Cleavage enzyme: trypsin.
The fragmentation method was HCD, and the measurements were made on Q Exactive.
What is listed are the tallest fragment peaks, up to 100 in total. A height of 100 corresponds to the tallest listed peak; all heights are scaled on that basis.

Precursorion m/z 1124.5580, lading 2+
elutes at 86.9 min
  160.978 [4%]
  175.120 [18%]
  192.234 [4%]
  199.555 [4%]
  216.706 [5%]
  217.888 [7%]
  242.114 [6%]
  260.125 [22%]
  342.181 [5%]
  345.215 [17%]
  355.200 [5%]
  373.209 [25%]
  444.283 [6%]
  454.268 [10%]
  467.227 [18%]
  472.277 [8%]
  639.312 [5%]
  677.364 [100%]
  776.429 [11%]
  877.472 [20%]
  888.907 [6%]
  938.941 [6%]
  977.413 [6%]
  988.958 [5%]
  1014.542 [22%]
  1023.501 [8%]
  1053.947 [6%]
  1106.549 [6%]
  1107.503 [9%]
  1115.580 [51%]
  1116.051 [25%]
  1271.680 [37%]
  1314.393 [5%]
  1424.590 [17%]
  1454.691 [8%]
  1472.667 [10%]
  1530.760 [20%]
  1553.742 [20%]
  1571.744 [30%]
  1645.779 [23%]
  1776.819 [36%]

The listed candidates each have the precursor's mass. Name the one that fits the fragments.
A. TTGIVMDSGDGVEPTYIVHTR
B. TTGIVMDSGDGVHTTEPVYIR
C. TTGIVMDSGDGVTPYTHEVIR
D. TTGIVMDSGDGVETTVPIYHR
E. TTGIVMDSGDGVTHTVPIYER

E, i.e. TTGIVMDSGDGVTHTVPIYER.

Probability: 99%
Marked peaks:
175.120 y1+
242.114 b3-H2O+
260.125 b3+
345.215 a4+
355.200 b4-H2O+
373.209 b4+
444.283 a5+
454.268 b5-H2O+
467.227 y3+
472.277 b5+
677.364 y5+
776.429 y6+
877.472 y7+
888.907 y16++
977.413 b10+
1014.542 y8+
1023.501 y19++
1115.580 y9+
1116.051 prec-NH3++
1271.680 y11+
1472.667 b15+
1530.760 y14+
1553.742 b16-H2O+
1571.744 b16+
1645.779 y15+
1776.819 y16+